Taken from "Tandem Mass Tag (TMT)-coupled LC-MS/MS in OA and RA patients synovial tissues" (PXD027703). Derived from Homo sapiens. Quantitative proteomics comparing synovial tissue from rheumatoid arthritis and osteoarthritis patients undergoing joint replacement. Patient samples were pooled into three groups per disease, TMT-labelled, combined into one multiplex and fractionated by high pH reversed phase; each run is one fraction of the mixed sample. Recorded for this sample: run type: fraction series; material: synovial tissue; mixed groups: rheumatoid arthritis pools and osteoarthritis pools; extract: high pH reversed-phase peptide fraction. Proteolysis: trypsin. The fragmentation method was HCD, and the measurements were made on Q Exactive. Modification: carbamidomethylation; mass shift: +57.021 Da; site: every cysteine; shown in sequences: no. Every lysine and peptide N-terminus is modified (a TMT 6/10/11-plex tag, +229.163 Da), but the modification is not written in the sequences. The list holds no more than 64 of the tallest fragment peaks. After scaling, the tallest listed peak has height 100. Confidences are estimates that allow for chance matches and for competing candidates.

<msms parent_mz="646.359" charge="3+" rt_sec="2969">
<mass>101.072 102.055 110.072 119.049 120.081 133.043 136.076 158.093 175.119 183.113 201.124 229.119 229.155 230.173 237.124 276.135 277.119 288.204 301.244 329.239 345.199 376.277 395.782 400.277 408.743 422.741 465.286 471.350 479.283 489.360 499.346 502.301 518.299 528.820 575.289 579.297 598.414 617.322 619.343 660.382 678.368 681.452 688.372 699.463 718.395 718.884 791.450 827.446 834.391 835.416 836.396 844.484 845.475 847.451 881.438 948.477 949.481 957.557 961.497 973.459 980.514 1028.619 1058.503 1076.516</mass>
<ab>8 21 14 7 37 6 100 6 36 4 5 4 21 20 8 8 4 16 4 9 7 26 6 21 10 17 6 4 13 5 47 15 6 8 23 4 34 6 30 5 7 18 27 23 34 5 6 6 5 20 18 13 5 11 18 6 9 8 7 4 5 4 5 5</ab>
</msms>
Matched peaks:
175.119: y1
288.204: y2
518.299: y4
619.343: y5
847.451: y7
961.497: y8
329.239: b1
400.277: b2
499.346: b3
598.414: b4
699.463: b5
158.093: y1-NH3
681.452: b5-H2O
301.244: a1
471.350: a3
183.113: int VT-H2O
201.124: int VT
229.119: int EV
102.055: imm E
136.076: imm Y
230.173: whole tag
Suggested sequence: VAVVTYNNEVTTEIR - 0.90
Elemental formula: C82[13C]4H142N21[15N]O28
Explained intensity: 47%
Precursor neutral mass: 1936.055 Da
Residues the ladder does not order: Y6-N7, E9-V10, T12-E13